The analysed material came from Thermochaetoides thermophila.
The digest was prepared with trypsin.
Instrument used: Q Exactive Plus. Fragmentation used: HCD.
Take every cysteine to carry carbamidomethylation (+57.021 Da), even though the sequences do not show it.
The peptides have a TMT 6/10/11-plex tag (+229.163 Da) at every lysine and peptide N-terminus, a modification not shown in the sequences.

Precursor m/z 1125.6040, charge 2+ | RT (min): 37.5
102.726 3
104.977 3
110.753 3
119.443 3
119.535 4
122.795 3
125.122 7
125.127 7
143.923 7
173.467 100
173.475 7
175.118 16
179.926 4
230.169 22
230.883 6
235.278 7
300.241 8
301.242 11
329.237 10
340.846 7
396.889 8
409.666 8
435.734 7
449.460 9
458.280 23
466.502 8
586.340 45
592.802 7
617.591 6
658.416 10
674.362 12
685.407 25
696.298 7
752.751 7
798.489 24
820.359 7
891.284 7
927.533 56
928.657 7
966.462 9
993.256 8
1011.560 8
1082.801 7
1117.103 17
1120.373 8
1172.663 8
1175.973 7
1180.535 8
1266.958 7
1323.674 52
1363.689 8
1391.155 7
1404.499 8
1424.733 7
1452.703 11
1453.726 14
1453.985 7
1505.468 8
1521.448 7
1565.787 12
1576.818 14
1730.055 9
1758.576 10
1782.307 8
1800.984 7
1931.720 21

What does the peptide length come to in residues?
Number of residues: 16.

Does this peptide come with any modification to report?
No, nothing to report.

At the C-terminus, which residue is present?
Arginine, i.e. R.

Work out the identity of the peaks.
- 175.118: y1
- 674.362: y5
- 966.462: y7
- 1323.674: y10
- 1452.703: y11
- 1565.787: y12
- 329.237: b1
- 458.280: b2
- 586.340: b3
- 685.407: b4
- 798.489: b5
- 927.533: b6
- 1576.818: b11
- 301.242: a1
- 1117.103: p-NH3²⁺
- 230.169: cleaved tag

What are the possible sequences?
VEQVLEPFIYEWIAER, secure, 99%